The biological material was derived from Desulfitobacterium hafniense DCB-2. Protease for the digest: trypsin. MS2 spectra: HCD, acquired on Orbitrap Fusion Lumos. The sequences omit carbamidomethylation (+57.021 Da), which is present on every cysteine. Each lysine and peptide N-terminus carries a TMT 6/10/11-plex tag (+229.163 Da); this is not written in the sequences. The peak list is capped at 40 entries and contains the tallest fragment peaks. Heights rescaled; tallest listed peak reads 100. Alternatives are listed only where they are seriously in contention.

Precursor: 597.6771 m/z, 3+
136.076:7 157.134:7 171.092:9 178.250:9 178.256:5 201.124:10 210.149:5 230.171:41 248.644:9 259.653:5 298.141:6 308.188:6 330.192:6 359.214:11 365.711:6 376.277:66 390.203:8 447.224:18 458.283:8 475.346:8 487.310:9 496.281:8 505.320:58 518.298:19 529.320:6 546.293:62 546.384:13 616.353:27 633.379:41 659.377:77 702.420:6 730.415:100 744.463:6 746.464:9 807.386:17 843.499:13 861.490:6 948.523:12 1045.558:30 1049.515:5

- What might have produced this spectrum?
  CGVLAISDLQEK, probability 99%

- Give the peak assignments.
  internal IS 201.124
tag ion 230.171
y3-H2O++ 308.188
y1 376.277
b1 390.203
b2 447.224
y2-H2O 487.310
y2 505.320
a3 518.298
b3 546.293
y3-NH3 616.353
y3 633.379
b4 659.377
a5 702.420
b5 730.415
y4 746.464
b6 843.499
y5 861.490
y6 948.523
b8 1045.558

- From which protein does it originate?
  IMP dehydrogenase (Dhaf_3214, B8G1I1), residues 461 to 472.

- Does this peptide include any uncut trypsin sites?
  No missed cleavages.

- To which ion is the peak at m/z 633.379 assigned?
  The signal at m/z 633.379 corresponds to y3, namely the last 3 residues (QEK), charge 1+.